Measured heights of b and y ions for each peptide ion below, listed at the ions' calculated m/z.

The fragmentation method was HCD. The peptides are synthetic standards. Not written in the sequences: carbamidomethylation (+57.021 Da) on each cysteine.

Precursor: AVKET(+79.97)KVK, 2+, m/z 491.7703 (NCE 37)
147.113[1.000] (y1);
171.113[0.430] (b2);
246.181[0.200] (y2);
428.250[0.200] (b4);
812.428[0.190] (y6);
406.717[0.170] (y6 2+);
374.276[0.160] (y3);
684.333[0.130] (y5)

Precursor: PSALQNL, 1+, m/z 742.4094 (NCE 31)
256.129[1.000] (b3);
369.213[0.610] (b4);
497.272[0.430] (b5);
185.092[0.170] (b2);
374.203[0.170] (y3);
611.315[0.130] (b6);
246.145[0.110] (y2)

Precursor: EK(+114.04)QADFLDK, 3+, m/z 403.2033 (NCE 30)
262.140[1.000] (y2);
522.292[0.840] (y4);
375.224[0.800] (y3);
147.113[0.720] (y1);
637.319[0.410] (y5);
708.356[0.360] (y6);
500.246[0.170] (b3);
372.188[0.140] (b2);
836.415[0.070] (y7);
686.310[0.050] (b5)

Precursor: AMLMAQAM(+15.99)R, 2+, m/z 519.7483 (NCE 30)
592.287[1.000] (y5);
203.085[0.910] (b2);
723.328[0.880] (y6);
836.412[0.560] (y7);
316.169[0.490] (b3);
521.250[0.300] (y4);
393.191[0.150] (y3);
175.119[0.100] (y1);
418.710[0.090] (y7 2+);
362.167[0.070] (y6 2+);
484.230[0.070] (y8 2+);
322.154[0.050] (y2);
447.209[0.040] (b4);
296.647[0.020] (y5 2+)

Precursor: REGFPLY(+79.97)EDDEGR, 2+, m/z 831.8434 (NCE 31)
361.183[1.000] (y3);
1302.504[0.920] (b10);
490.241[0.850] (b4);
476.210[0.730] (y4);
232.140[0.640] (y2);
1173.446[0.630] (y9);
175.119[0.450] (y1);
1187.477[0.450] (b9);
286.151[0.420] (b2);
1431.546[0.350] (b11);
343.172[0.310] (b3);
1377.536[0.310] (y11);
700.378[0.140] (b6);
1072.450[0.100] (b8)

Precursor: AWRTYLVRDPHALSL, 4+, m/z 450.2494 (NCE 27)
581.312[1.000] (b9 2+);
465.914[0.500] (b11 3+);
489.593[0.350] (b12 3+);
556.299[0.290] (b14 3+);
132.102[0.230] (y1);
698.368[0.210] (b11 2+);
219.134[0.160] (y2);
576.318[0.140] (y14 3+);
629.838[0.130] (b10 2+);
733.886[0.130] (b12 2+);
527.288[0.120] (b13 3+);
110.071[0.070] (Imm-H);
514.291[0.050] (y13 3+);
637.367[0.040] (y6);
560.827[0.030] (y10 2+);
504.285[0.020] (y9 2+);
515.273[0.020] (b4);
258.124[0.010] (b2);
523.798[0.010] (b8 2+);
678.336[0.010] (b5)

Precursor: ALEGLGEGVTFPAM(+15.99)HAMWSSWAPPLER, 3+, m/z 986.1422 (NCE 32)
611.351[1.000] (y5);
185.128[0.340] (b2);
941.940[0.320] (y16 2+);
1042.532[0.320] (y9);
1359.651[0.310] (y11);
682.388[0.280] (y6);
371.193[0.270] (b4);
1228.611[0.250] (y10);
1430.688[0.250] (y12);
175.119[0.180] (y1);
955.500[0.180] (y8);
1567.747[0.160] (y13);
868.468[0.130] (y7);
514.298[0.120] (y4);
1015.474[0.110] (y17 2+);
1144.043[0.080] (y20 2+);
1237.075[0.080] (y22 2+);
1208.564[0.070] (y21 2+);
1882.873[0.070] (y16);
784.377[0.060] (y13 2+);
1065.998[0.060] (y18 2+);
314.171[0.050] (b3);
484.277[0.050] (b5);
727.362[0.050] (b8);
304.162[0.040] (y2);
1115.532[0.040] (y19 2+);
541.298[0.030] (b6);
670.341[0.030] (b7);
857.895[0.030] (y14 2+);
1322.128[0.030] (y24 2+);
306.179[0.020] (y5 2+);
893.414[0.020] (y15 2+)

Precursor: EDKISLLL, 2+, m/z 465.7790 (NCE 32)
132.102[1.000] (y1);
686.372[0.370] (b6);
245.186[0.250] (y2);
573.288[0.200] (b5);
486.256[0.180] (b4);
799.456[0.110] (b7);
373.172[0.100] (b3);
686.481[0.030] (y6)